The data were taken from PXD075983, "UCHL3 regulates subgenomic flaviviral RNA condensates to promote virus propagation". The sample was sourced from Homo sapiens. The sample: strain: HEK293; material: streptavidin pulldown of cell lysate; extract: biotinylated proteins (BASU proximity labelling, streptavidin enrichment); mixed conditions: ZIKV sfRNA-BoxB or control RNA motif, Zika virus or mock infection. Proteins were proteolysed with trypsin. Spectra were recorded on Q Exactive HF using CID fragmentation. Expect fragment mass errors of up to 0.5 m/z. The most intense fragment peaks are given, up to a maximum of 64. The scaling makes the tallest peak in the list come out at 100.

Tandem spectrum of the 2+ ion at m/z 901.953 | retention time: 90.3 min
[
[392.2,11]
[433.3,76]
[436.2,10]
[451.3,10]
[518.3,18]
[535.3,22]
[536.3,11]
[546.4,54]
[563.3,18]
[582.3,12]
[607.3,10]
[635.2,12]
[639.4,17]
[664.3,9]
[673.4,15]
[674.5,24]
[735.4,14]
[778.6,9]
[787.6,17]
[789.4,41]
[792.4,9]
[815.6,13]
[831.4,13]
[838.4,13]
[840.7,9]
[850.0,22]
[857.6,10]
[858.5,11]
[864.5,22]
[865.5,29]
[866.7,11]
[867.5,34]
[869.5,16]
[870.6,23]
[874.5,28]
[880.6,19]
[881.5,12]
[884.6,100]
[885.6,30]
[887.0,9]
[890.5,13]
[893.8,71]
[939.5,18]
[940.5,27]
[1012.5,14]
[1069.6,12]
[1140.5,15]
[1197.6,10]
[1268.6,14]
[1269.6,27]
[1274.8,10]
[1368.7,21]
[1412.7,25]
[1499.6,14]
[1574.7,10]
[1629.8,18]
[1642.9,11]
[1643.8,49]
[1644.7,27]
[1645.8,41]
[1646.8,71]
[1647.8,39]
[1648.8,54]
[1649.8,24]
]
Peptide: [TMTpro]-SSQQEFQEVFNR
How sure: highly likely, 90%
Mods: a TMTpro tag on the N-terminus
Molecular formula: C72[13C]7H120N20[15N]2O26
Bonds covered: 8 of 11
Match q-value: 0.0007
Protein: ATPase family gene 2 protein homolog B (AFG2B, Q9BVQ7)
Protein positions: 609-620
Measured neutral mass: 1801.891 Da
Annotated peaks: precursor-NH3++ (893.8); b5 (864.5); y4 (535.3); y4-NH3 (518.3); y7 (939.5); b4 (735.4); b8 (1268.6); b1 (392.2); b3 (607.3); a2 (451.3); y3 (436.2); y5 (664.3); y6 (792.4)